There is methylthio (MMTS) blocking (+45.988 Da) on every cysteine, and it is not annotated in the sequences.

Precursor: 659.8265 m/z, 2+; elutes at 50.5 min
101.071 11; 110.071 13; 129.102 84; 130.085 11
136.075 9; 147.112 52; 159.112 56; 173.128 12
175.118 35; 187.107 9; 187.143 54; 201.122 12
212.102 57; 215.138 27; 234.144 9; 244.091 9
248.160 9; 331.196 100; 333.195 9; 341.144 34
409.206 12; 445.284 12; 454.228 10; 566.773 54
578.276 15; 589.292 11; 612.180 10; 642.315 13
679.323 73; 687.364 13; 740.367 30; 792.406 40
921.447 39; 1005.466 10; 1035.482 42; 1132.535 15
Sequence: SVPNELTSDQTK
Confidence in the match: firm
Modified residues: none
Calculated mass: 1317.6412 Da
Precursor error: -2.1 ppm
Intensity explained: 69%
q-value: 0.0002
Protein's organism: Saccharomyces cerevisiae
Observed mass: 1317.638 Da
Residues whose order the peaks leave open: S1-V2, S8-Q10
Ion assignments: y1-H2O 129.102, y6 679.323, int PN 212.102, a2 159.112, int LT-CO 187.143, y10(2+) 566.773, y1 147.112, y9 1035.482, y7 792.406, y8 921.447, int PNE 341.144, int LT 215.138, y5 578.276, y10 1132.535, y1-NH3 130.085, immonium Q 101.071, int PNEL 454.228, int NE 244.091, b2 187.107, y2 248.160

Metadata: The sample was sourced from Saccharomyces cerevisiae. Recorded for this sample: material: whole cell lysate, affinity pulldown eluate; medium: YPD; time: mid-exponential phase. Proteins were digested with trypsin. The measurements were made on Q Exactive.